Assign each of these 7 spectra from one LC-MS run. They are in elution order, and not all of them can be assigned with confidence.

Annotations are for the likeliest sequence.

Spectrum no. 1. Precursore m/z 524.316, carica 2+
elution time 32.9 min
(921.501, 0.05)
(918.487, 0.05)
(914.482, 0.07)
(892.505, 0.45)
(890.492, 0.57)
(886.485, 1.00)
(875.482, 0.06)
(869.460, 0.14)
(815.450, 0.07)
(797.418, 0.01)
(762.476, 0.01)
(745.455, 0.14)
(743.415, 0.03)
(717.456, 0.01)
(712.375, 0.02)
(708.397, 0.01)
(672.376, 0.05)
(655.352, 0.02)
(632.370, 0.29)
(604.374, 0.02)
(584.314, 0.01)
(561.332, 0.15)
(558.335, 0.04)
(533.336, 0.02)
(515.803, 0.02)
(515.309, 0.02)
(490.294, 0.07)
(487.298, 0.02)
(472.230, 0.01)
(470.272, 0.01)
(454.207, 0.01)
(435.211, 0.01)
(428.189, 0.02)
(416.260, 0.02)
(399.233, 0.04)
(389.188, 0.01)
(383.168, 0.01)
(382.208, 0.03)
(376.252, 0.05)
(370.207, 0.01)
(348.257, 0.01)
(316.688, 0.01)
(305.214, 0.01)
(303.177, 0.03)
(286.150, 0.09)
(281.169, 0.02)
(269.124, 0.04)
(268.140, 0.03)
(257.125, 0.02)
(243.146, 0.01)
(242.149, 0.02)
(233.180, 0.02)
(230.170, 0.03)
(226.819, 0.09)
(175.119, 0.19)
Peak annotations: 175.12 y1, 257.13 internal-NAA, 286.15 y2-NH3, 303.18 y2, 305.21 tag ion, 348.26 a1, 370.21 internal-NAAL, 376.25 b1, 399.23 y3-NH3, 416.26 y3, 470.27 y4-NH3, 487.30 y4, 490.29 b2, 515.31 p-H2O(2+), 515.80 p-NH3(2+), 533.34 a3, 558.34 y5, 561.33 b3, 604.37 a4, 632.37 b4, 655.35 y6-NH3, 672.38 y6, 717.46 a5, 745.46 b5
Putative peptide: [TMTpro]-ANAALQR
Probability correct: 95%
Close rivals: none found

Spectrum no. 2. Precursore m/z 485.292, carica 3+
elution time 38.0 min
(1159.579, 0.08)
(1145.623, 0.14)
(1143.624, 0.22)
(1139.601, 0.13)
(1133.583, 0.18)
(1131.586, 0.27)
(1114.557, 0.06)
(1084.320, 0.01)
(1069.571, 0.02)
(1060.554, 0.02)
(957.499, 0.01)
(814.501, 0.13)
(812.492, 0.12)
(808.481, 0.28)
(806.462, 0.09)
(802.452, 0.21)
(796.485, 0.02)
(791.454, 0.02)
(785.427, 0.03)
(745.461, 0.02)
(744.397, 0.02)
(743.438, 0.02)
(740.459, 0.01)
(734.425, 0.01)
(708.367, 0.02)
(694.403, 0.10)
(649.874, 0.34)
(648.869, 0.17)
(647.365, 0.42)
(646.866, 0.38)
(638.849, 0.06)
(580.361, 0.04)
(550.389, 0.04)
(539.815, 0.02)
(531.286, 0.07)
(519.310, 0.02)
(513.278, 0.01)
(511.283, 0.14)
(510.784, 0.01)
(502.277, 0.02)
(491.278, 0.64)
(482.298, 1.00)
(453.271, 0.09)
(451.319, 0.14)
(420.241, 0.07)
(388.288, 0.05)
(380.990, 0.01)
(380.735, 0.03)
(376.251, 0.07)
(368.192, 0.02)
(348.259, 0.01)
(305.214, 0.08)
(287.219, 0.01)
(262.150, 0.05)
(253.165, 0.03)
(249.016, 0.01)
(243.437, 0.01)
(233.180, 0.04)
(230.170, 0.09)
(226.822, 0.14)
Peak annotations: 305.21 tag ion, 348.26 a1, 376.25 b1, 380.74 b4(2+), 451.32 y1, 482.30 y5(2+), 491.28 b2, 502.28 b6(2+), 513.28 internal-LRNE, 539.82 y6(2+), 580.36 y2, 694.40 y3, 743.44 b4-NH3
Putative peptide: [TMTpro]-ADLRNEK[TMTpro]
Probability correct: 95%
Close rivals: none found

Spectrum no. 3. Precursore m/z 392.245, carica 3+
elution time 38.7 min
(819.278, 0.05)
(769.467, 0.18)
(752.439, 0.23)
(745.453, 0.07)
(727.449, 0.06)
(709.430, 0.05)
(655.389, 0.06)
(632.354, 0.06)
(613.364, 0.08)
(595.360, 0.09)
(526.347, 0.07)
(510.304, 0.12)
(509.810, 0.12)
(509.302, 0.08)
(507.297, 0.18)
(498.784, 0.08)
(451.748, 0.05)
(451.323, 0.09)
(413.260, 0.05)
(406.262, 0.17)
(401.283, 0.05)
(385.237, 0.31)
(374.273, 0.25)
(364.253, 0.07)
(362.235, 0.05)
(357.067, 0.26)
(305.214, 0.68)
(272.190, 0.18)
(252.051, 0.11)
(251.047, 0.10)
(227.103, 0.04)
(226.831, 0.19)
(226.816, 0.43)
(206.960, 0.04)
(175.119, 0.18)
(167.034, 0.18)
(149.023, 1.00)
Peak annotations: 175.12 y1, 272.19 y4(2+), 305.21 tag ion, 385.24 y6(2+), 406.26 b1, 413.26 y3-NH3, 526.35 y4-NH3, 595.36 internal-PELVR, 632.35 b3, 655.39 y5-NH3, 752.44 y6-NH3, 769.47 y6
Putative peptide: [TMTpro]-TPELVRR
Probability correct: 70%
Close rivals: other (30%)

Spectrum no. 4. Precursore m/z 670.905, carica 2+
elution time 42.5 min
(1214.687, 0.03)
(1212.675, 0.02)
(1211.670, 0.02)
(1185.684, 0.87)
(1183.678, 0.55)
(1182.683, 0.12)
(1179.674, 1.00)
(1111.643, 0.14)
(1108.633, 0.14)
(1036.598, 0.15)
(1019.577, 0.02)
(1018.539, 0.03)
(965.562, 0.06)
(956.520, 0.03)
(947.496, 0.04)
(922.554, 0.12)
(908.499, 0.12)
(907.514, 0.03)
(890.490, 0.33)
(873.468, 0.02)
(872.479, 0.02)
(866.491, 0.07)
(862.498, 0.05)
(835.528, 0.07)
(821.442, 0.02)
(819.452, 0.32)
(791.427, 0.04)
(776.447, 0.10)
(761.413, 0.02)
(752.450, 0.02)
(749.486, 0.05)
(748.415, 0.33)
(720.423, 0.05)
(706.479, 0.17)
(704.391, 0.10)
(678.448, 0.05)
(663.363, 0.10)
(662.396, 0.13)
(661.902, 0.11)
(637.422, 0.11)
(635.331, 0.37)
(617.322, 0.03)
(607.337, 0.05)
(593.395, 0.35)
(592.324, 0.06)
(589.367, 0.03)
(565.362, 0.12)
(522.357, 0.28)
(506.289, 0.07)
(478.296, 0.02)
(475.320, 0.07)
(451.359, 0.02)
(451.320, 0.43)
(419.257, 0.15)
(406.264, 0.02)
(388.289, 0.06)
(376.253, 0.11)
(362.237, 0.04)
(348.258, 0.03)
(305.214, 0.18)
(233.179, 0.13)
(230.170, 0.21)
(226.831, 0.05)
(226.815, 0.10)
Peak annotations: 305.21 tag ion, 419.26 b1, 451.32 y1, 478.30 a2, 506.29 b2, 522.36 y2, 593.40 y3, 607.34 a3, 617.32 b3-H2O, 635.33 b3, 661.90 p-H2O(2+), 662.40 p-NH3(2+), 706.48 y4, 720.42 a4, 748.42 b4, 819.45 b5, 835.53 y5, 862.50 a6, 872.48 b6-H2O, 873.47 b6-NH3, 890.49 b6, 922.55 y6
Putative peptide: [TMTpro]-NSEIAAK[TMTpro]
Probability correct: 70%
Close rivals: [TMTpro]-NSELAAK[TMTpro] (20%)
Leucine and isoleucine cannot be told apart here.

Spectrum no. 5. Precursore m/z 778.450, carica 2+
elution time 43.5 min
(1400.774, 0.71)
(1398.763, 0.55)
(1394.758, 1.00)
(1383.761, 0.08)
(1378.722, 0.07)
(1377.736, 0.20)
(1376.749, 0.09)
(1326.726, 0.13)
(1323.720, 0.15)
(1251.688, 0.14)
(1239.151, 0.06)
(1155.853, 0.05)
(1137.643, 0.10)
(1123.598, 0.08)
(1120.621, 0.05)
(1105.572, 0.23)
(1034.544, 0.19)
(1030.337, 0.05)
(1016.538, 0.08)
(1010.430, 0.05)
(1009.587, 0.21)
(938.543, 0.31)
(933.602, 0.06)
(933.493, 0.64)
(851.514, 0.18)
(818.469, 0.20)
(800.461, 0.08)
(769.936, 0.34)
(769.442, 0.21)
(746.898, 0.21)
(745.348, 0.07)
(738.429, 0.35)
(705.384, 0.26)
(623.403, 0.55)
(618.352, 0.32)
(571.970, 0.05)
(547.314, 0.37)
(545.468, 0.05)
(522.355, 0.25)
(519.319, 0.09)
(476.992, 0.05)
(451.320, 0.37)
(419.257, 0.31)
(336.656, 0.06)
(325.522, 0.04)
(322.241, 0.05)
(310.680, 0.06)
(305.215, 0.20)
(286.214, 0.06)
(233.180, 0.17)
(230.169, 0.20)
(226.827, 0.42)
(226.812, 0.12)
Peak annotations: 305.22 tag ion, 419.26 b1, 451.32 y1, 519.32 a2, 522.36 y2, 547.31 b2, 618.35 b3, 623.40 y3, 705.38 b4, 738.43 y4, 769.44 p-H2O(2+), 769.94 p-NH3(2+), 800.46 b5-H2O, 818.47 b5, 851.51 y5, 933.49 b6, 938.54 y6, 1009.59 y7, 1016.54 b7-H2O, 1034.54 b7, 1105.57 b8, 1120.62 y8-NH3, 1137.64 y8
Putative peptide: [TMTpro]-NQASLDTAK[TMTpro]
Probability correct: 99%
Close rivals: none found

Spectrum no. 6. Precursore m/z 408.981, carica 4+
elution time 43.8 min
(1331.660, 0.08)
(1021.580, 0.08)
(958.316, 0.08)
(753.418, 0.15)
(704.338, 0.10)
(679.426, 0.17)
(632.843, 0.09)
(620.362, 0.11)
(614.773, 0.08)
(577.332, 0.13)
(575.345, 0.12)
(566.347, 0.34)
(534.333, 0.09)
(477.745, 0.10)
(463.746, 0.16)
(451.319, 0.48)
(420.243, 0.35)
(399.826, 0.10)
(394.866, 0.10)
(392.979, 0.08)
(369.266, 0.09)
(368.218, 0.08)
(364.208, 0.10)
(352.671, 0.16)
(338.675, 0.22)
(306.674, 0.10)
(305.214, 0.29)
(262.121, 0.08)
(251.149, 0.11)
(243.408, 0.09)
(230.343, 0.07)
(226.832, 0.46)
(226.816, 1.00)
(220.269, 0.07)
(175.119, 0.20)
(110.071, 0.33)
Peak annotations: 110.07 Imm-H, 305.21 tag ion, 352.67 b3(2+), 392.98 p-CH4SO(4+), 394.87 b7(3+), 420.24 b1, 451.32 y1, 477.75 b5(2+), 566.35 y2, 679.43 y3, 704.34 b3, 753.42 b4-CH4SO
Putative peptide: [TMTpro]-DM[Oxidation]HIHLDK[TMTpro]
Probability correct: 99%
Close rivals: none found

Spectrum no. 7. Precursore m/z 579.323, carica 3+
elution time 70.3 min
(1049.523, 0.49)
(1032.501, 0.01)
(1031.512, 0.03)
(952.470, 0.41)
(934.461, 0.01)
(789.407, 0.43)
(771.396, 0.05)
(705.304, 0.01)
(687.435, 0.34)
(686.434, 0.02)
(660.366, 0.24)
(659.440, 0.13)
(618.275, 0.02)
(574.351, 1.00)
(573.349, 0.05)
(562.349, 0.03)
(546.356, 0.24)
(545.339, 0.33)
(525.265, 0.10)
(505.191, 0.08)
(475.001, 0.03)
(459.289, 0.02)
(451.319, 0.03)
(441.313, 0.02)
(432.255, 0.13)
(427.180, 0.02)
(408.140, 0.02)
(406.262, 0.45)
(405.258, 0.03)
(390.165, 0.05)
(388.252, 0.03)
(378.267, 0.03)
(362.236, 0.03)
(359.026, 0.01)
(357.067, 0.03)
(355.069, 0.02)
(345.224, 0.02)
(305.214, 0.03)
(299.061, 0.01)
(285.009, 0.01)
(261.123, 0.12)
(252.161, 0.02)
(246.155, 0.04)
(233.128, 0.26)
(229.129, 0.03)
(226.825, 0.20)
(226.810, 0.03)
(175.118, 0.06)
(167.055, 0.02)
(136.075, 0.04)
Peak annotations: 136.08 Imm-Y, 175.12 y1, 229.13 y2-NH3, 233.13 internal-PY-CO, 246.16 y2, 261.12 internal-PY, 305.21 tag ion, 345.22 y3, 378.27 a1, 390.17 internal-PYE, 406.26 b1, 408.14 internal-YED, 432.26 y4, 505.19 internal-PYED, 525.27 y9(2+), 545.34 y5, 546.36 a3, 574.35 b3, 618.28 internal-PYEDL, 659.44 a4, 660.37 y6, 687.44 b4, 705.30 internal-PYEDLS, 771.40 y7-H2O, 789.41 y7, 934.46 y8-H2O, 952.47 y8, 1031.51 y9-H2O, 1032.50 y9-NH3, 1049.52 y9
Putative peptide: [TMTpro]-TPAIPYEDLSVAR
Probability correct: 99%
Close rivals: none found

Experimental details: Protease: trypsin. Source instrument: Orbitrap Fusion Lumos.